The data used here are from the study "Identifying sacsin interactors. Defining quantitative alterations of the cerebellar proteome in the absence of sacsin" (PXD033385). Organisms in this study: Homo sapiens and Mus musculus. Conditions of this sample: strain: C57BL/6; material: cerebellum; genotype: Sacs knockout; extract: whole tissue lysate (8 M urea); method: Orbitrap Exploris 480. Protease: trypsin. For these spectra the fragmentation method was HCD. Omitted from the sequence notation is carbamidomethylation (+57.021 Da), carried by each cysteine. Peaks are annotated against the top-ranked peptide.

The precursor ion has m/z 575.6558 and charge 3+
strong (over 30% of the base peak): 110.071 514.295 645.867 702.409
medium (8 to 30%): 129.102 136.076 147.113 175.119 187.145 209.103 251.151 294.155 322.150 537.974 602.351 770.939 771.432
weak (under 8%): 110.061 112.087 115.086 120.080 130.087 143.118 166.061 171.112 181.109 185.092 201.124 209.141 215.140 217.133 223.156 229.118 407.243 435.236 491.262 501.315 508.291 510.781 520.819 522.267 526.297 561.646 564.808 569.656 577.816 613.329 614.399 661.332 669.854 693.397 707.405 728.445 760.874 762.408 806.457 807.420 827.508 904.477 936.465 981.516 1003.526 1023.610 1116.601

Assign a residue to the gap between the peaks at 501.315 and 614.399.
The separation is 113.084, consistent with leucine or isoleucine (L/I) at residue mass 113.084.

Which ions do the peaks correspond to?
| m/z | ion |
|---|---|
| 175.12 | y1 |
| 501.32 | y4 |
| 614.40 | y5 |
| 728.45 | y6 |
| 827.51 | y7 |
| 520.82 | y9++ |
| 602.35 | y10++ |
| 645.87 | y11++ |
| 702.41 | y12++ |
| 770.94 | y13++ |
| 514.30 | y13+++ |
| 806.46 | y14++ |
| 537.97 | y14+++ |
| 185.09 | b2 |
| 322.15 | b3 |
| 435.24 | b4 |
| 522.27 | b5 |
| 669.85 | b12++ |
| 1023.61 | y9-NH3 |
| 693.40 | y12-H2O++ |
| 661.33 | b12-NH3++ |
| 294.16 | a3 |
| 407.24 | a4 |
| 569.66 | precursor-H2O+++ |
| 181.11 | int(AH-CO) |
| 201.12 | int(LS) |
| 209.10 | int(AH) |
| 223.16 | int(HL-CO) |
| 251.15 | int(HL) |
| 110.07 | imm. H |
| 112.09 | imm. R-NH3 |
| 136.08 | imm. Y |

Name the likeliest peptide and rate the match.
[Acetyl]-AAHLSYGRVNLNVLR 99%